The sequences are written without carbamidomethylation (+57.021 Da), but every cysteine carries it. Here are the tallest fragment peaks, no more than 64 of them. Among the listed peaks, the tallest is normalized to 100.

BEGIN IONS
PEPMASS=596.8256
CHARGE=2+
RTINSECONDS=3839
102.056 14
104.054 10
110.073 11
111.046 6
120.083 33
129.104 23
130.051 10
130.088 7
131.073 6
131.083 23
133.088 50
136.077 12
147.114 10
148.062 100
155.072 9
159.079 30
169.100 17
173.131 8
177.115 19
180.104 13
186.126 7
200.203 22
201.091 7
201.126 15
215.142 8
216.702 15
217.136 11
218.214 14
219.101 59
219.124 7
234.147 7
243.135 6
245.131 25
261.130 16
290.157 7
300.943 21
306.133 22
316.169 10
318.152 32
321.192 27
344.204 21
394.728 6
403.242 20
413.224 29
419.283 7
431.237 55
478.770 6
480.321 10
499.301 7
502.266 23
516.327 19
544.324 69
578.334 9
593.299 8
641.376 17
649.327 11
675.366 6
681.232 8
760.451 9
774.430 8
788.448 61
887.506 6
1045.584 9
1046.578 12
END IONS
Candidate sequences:
1. IM(ox)GLLPFVSAE (near certain, 99%)
Elemental formula: C55H89N11O16S
Monoisotopic mass: 1191.6209 Da
Precursor mass error: +13.2 ppm
Share of listed intensity explained: 61%
Backbone bonds with an ion: 9 of 10
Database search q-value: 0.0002
Taxon: Carnobacterium maltaromaticum
Precursor neutral mass: 1191.637 Da
Order not fixed by the main ion series: I1-M2
Peak assignments: 148.062 y1, 544.324 b5, 788.448 b7, 219.101 y2, 431.237 b4, 120.083 Imm-F, 318.152 b3, 159.079 internal SA, 413.224 b4-H2O, 245.131 internal PF, 131.083 internal SA-CO, 306.133 y3, 344.204 internal PFV, 403.242 a4, 516.327 a5, 641.376 b6, 261.130 b2, 102.056 Imm-E, 649.327 y6, 217.136 internal PF-CO, 104.054 Imm-M, 480.321 b5-CH4SO, 130.051 y1-H2O, 1045.584 b10, 760.451 a7, 290.157 a3, 201.091 y2-H2O

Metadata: Recorded for this sample: material: bacterial cells; medium: meat simulation medium; time: exponential growth phase. Digestion: trypsin. Fragmentation was carried out by HCD, with Q Exactive HF-X as the instrument.